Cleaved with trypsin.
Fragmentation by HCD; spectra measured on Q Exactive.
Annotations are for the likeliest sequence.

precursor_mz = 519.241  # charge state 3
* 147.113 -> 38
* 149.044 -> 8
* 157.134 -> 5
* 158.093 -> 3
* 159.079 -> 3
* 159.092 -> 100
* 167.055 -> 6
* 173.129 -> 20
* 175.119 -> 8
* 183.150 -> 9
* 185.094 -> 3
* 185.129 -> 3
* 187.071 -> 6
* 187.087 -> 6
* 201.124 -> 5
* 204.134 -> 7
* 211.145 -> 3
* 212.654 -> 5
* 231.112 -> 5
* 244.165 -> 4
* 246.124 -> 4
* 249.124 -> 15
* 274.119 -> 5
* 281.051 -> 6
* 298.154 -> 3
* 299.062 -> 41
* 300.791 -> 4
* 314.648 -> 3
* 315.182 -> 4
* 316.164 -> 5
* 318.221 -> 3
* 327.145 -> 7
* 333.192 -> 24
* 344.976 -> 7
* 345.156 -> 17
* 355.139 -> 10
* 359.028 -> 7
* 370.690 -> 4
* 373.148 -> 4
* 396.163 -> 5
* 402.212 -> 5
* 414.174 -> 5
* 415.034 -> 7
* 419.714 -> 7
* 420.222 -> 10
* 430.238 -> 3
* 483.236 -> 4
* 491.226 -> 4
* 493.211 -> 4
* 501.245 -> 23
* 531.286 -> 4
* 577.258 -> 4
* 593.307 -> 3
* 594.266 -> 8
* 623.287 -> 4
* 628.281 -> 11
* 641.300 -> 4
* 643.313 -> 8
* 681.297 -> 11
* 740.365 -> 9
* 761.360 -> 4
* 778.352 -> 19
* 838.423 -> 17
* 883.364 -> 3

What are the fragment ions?
175.12 (y1); 333.19 (y3); 493.21 (y4); 594.27 (y5); 681.30 (y6); 414.17 (b3); 641.30 (b5); 778.35 (b6); 158.09 (y1-NH3); 315.18 (y3-H2O); 316.16 (y3-NH3); 396.16 (b3-H2O); 623.29 (b5-H2O); 249.12 (a2)

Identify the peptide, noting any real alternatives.
EFHVQHPSTC(+57.02)SAR, probability 99%

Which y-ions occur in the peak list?
y1, y3, y4, y5 and y6.

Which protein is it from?
Epithelial splicing regulatory protein 2 (Esrp2, B2RYJ8), residues 164 to 176.

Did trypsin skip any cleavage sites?
There are none.